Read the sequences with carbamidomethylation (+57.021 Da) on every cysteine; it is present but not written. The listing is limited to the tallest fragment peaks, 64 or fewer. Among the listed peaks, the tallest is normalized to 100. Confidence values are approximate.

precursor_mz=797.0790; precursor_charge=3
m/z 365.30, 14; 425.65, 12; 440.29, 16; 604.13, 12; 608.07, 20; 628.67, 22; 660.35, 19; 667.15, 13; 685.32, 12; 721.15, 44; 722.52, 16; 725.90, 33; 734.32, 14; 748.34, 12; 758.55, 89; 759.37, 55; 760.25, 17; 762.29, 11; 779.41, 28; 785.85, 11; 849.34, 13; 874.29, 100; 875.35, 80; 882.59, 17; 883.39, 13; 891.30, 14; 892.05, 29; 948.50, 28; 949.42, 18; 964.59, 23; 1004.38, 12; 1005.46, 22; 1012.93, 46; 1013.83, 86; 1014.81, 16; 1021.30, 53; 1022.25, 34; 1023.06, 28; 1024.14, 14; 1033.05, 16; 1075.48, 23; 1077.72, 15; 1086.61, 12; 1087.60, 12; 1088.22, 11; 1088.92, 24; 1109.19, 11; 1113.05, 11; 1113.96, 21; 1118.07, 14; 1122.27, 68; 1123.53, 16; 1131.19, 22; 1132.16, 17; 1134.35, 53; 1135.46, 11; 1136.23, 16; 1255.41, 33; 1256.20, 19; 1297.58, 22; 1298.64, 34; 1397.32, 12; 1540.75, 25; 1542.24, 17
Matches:
1. RVALYGVDFLM(diox)QDKLNEFAK (prob. 90%)
Molecular formula: C108H169N27O32S; Calculated monoisotopic mass: 2388.2148 Da; Share of listed intensity explained: 47%; Backbone bonds with an ion: 14 of 19; From protein: Formate acetyltransferase (C8U37_10827, A0A2T5IKY9); Location: 176-195; Precursor neutral mass: 2388.215 Da
Ion assignments: y3 at 365.30, b4 at 440.29, y5 at 608.07, y10++ at 628.67, b6 at 660.35, y6 at 721.15, b19+++ at 748.34, y12++ at 758.55, y7 at 849.34, b8 at 874.29, b15++ at 891.30, b16++ at 948.50, y8 at 964.59, b17++ at 1012.93, b9 at 1021.30, b9 isotope at 1022.25, b18++ at 1086.61, b19-H2O++ at 1113.05, b19++ at 1122.27, b10 at 1134.35, b10 isotope at 1135.46, y10 at 1255.41, b11 at 1297.58, b13 at 1540.75

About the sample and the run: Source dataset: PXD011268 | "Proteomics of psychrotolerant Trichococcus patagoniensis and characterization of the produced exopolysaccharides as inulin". The specimen is from Trichococcus patagoniensis. Sample conditions: strain: DSM 18806T; material: cells; treatment: growth at 30 °C; extract: French press lysate, in-gel tryptic digest; fraction: gel slice a. Digestion of the proteins employed trypsin. Tandem mass spectra were obtained on LTQ Orbitrap by means of CID fragmentation. Low-resolution MS/MS; allow 0.5 m/z on fragment masses.